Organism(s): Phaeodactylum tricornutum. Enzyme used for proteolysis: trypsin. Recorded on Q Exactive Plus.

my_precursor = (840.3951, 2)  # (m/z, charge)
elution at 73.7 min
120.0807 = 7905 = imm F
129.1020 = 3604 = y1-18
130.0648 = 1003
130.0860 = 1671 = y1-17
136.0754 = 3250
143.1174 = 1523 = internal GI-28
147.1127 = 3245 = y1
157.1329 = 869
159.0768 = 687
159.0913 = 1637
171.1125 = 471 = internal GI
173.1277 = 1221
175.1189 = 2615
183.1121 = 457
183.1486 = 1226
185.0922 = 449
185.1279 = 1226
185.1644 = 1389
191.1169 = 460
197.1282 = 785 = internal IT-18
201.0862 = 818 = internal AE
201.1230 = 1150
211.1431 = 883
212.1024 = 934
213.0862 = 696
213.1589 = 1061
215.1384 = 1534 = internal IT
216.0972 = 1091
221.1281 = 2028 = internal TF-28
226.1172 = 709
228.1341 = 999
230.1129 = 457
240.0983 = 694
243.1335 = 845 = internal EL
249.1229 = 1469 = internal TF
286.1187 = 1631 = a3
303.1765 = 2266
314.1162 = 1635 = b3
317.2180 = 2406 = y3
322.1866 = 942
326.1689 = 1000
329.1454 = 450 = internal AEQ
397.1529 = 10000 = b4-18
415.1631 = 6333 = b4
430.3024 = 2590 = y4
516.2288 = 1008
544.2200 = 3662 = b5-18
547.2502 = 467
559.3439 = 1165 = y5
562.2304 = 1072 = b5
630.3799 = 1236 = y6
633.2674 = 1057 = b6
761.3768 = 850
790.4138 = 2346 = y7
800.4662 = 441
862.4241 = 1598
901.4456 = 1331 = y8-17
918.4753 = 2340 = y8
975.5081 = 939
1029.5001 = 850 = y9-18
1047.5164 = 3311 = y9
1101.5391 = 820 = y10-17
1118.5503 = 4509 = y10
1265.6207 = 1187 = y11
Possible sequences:
- C(+39.99)GITFAEQC(+57.02)AELGIK (prob. 70%)
- another sequence or form (prob. 30%)